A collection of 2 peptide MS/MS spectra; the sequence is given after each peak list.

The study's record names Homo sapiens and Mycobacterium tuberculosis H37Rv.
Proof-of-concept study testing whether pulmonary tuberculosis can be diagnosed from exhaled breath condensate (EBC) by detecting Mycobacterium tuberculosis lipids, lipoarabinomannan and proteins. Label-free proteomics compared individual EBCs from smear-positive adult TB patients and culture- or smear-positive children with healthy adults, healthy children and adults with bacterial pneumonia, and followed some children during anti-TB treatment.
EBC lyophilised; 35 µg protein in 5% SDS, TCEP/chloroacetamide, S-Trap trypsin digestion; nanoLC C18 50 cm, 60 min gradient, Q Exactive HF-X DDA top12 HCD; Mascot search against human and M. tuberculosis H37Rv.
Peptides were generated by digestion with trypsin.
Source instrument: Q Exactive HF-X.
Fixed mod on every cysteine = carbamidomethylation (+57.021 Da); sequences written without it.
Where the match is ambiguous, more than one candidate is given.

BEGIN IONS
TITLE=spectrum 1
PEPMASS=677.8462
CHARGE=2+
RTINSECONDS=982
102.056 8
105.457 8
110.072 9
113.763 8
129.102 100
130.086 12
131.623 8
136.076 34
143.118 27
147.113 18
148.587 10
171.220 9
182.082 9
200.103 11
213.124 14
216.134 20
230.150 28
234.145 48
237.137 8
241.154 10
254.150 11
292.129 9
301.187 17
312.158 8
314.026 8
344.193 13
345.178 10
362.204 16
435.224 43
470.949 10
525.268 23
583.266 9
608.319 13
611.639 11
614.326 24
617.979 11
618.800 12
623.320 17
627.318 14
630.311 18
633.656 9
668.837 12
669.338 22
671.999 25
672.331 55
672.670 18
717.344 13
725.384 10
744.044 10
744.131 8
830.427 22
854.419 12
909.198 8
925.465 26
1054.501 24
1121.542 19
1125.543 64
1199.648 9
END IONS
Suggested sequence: SK[Methyl]AEAESLYQSK 85%
Mods: methylation on K2
Molecular formula: C58H95N15O22
Precursor error: +0.2 ppm
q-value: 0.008
Species: Homo sapiens
Fragment matches: imm(E) at 102.056, y1-H2O at 129.102, y1-NH3 at 130.086, imm(Y) at 136.076, y1 at 147.113, b2-NH3 at 213.124, y2-H2O at 216.134, b2 at 230.150, y2 at 234.145, internal YQ at 292.129, b3 at 301.187, y3-H2O at 344.193, y3-NH3 at 345.178, y3 at 362.204, y4 at 525.268, b6 at 630.311, p-H2O^2 at 668.837, p-NH3^2 at 669.338, b7 at 717.344, y6 at 725.384, b8 at 830.427, y7 at 854.419, y8 at 925.465, y9 at 1054.501, b10 at 1121.542, y10 at 1125.543

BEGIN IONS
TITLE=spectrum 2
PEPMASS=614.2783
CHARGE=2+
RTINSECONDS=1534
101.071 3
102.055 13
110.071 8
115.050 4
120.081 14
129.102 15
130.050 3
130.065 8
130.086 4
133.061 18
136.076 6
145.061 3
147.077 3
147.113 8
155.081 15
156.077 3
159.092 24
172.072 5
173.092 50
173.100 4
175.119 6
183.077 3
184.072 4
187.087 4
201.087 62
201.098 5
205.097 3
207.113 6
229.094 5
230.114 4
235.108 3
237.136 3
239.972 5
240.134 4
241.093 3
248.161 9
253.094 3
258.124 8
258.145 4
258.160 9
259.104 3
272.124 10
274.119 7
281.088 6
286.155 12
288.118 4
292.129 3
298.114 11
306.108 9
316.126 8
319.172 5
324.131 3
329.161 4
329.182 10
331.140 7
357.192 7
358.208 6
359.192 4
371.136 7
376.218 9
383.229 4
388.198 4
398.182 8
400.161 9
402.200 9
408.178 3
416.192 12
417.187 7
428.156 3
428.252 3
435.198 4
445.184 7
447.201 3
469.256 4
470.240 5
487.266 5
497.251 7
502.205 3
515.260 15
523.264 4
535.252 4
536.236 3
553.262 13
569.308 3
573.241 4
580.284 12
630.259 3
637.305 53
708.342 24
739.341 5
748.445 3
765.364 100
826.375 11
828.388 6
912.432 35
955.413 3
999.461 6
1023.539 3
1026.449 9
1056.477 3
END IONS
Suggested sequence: GGGGSFGAGGGFGSR 99%
Mods: none
Molecular formula: C51H74N18O18
Precursor error: -0.7 ppm
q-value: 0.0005
Species: Homo sapiens
Specificity: one end was not made by the enzyme
Fragment matches: b2 at 115.050, imm(F) at 120.081, b3 at 172.072, y1 at 175.119, a4 at 201.098, b4 at 229.094, internal GGGS at 259.104, internal GSF-H2O at 274.119, internal GSF at 292.129, b5-H2O at 298.114, b5 at 316.126, y3 at 319.172, b6-H2O at 445.184, b7-H2O at 502.205, y5 at 523.264, b8-H2O at 573.241, y6 at 580.284, b9-H2O at 630.259, y7 at 637.305, y8 at 708.342, y9 at 765.364, y10 at 912.432, y11 at 999.461, y12 at 1056.477